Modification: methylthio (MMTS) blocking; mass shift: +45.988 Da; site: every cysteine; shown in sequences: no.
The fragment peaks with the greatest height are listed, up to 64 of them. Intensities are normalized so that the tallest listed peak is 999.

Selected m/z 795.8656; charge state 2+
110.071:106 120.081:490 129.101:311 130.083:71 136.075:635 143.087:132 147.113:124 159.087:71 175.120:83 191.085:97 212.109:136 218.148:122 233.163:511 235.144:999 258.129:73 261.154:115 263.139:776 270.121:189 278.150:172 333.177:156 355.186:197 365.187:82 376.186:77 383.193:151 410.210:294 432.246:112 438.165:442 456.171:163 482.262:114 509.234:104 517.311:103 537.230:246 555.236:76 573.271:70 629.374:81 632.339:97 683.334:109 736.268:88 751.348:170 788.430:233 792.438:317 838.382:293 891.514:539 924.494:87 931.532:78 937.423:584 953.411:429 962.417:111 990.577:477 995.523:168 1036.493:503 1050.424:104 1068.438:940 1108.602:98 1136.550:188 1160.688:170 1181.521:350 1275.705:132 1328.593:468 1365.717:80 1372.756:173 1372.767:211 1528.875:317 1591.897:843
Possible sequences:
  YVFIDN(+0.98)SGCLVDAK 99%
Mods: deamidation on N6 | Formula: C70H107N15O23S2 | Theoretical neutral mass: 1589.7106 Da | Bonds covered: 10 of 13 | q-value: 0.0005
Explained peaks:
- y1 +K, 147.113
- y2 +A, 218.148
- y3 +D, 333.177
- y4 +V, 432.246
- y7 +GCL, 751.348
- y8 +S, 838.382
- y9 +N(+0.98), 953.411
- y10 +D, 1068.438
- y11 +I, 1181.521
- y12 +F, 1328.593
- b2 +YV, 263.139
- b3 +F, 410.210
- y10-H2O, 1050.424
- a2, 235.144
- internal FID, 376.186
- Imm-F, 120.081
- Imm-Y, 136.075

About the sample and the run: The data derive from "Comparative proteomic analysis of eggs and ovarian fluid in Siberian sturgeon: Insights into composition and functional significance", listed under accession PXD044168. Source organism: Acipenser baerii. Protease: trypsin. The instrument was Orbitrap Exploris 480.